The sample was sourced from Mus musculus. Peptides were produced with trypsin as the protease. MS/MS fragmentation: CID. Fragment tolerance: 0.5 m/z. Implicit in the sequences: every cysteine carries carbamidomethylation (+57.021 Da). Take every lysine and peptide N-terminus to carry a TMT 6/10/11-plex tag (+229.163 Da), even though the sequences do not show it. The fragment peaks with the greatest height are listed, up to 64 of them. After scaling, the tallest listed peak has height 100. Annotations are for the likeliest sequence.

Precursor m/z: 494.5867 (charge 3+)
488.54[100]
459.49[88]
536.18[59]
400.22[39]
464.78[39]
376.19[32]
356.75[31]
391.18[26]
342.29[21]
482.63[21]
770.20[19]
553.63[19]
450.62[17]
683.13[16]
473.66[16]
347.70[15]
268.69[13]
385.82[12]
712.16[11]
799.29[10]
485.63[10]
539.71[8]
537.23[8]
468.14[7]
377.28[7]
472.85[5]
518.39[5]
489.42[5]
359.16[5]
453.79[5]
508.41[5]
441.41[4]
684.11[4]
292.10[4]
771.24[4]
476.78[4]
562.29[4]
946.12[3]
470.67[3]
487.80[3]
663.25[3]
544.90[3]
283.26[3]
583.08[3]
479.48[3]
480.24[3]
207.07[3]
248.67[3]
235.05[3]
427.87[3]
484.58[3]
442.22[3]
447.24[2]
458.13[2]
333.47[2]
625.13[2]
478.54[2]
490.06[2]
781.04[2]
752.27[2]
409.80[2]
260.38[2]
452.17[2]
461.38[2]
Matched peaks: 268.69 = y2++ | 342.29 = y3++ | 347.70 = b4-H2O++ | 356.75 = b4++ | 376.19 = y1+ | 377.28 = y1+ 13C | 385.82 = y4++ | 391.18 = b5-H2O++ | 400.22 = b5++ | 450.62 = y5++ | 464.78 = b6-H2O++ | 468.14 = a2+ | 473.66 = b6++ | 488.54 = precursor-H2O+++ | 536.18 = y2+ | 537.23 = y2+ 13C | 562.29 = y7++ | 583.08 = b3+ | 683.13 = y3+ | 684.11 = y3+ 13C | 712.16 = b4+ | 770.20 = y4+ | 771.24 = y4+ 13C | 799.29 = b5+
Best match: EHSESFCK
Confidence: confident
Mods: only the fixed ones
Formula: C58[13C]8H102N14[15N]2O20S
Monoisotopic mass: 1480.7386 Da
Mass error: -0.2 ppm
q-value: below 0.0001
Protein: Serine/threonine-protein kinase MRCK beta (Cdc42bpb, Q7TT50)
Taxon: Mus musculus